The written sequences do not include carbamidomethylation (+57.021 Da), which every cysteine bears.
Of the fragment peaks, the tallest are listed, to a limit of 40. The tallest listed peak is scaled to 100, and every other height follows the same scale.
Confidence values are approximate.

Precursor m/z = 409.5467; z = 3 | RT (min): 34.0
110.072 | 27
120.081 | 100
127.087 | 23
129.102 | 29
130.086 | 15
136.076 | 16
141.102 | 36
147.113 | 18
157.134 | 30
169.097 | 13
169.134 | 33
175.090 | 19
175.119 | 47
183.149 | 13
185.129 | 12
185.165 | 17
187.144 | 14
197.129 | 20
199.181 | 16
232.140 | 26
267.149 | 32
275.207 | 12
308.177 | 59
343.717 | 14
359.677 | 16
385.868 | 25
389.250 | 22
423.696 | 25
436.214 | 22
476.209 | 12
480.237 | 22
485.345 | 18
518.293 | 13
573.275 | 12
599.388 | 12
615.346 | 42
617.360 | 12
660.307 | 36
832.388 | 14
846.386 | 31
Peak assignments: {"175.119": "y1", "141.102": "a2", "660.307": "y6", "846.386": "y7", "110.072": "Imm-H", "385.868": "y10+++", "423.696": "y7++", "480.237": "y8++", "436.214": "y4", "169.097": "b2", "573.275": "y5"}
Interpretation: APVIWSHSSSR, 0.99
Chemical formula: C54H83N17O16; Calculated mass: 1225.6204 Da; Share of listed intensity explained: 30%; Cleavages seen: 8 of 10; Taxon: Phaffia rhodozyma; Measured neutral mass: 1225.618 Da

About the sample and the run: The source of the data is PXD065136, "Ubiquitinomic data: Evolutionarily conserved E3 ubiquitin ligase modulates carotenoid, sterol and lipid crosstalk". This sample is of Phaffia rhodozyma origin. The sample: strain: CBS 6938; genotype: wild type; material: cells; time: 12 h culture; extract: K-ε-GG ubiquitin remnant peptide enrichment. Enzyme used for proteolysis: trypsin. Run on Q Exactive HF-X, fragmented with HCD.